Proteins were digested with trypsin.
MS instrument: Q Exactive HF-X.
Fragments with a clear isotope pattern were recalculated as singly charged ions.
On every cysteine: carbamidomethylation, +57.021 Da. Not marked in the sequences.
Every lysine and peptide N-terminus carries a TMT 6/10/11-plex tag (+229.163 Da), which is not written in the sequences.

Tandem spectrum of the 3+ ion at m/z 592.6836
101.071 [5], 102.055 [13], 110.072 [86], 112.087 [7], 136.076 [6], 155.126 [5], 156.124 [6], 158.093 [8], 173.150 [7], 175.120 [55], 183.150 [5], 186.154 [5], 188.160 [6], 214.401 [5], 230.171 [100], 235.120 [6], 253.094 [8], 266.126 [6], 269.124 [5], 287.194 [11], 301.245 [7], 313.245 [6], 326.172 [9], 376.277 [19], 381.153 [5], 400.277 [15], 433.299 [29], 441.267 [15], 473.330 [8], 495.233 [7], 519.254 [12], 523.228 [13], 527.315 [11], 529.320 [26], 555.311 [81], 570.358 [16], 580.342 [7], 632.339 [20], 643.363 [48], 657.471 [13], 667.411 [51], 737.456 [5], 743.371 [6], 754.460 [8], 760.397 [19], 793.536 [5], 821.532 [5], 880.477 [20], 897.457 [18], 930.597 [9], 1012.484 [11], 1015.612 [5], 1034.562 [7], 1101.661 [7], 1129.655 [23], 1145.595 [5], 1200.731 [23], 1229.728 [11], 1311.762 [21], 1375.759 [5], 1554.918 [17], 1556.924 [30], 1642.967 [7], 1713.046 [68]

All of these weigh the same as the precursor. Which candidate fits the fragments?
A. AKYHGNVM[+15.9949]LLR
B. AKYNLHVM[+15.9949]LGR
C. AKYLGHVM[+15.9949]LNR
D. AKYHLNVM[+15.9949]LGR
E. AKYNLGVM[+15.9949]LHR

Choice A, AKYHGNVM[+15.9949]LLR.

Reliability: 98%
Peaks accounted for:
imm. H: 110.072
imm. R-NH3: 112.087
imm. Y: 136.076
y1-NH3: 158.093
y1: 175.120
intact tag: 230.171
y7-CH4SO: 754.460
a3: 793.536
b3: 821.532
b5: 1015.612
a6: 1101.661
b6: 1129.655
b8-CH4SO: 1311.762
b8: 1375.759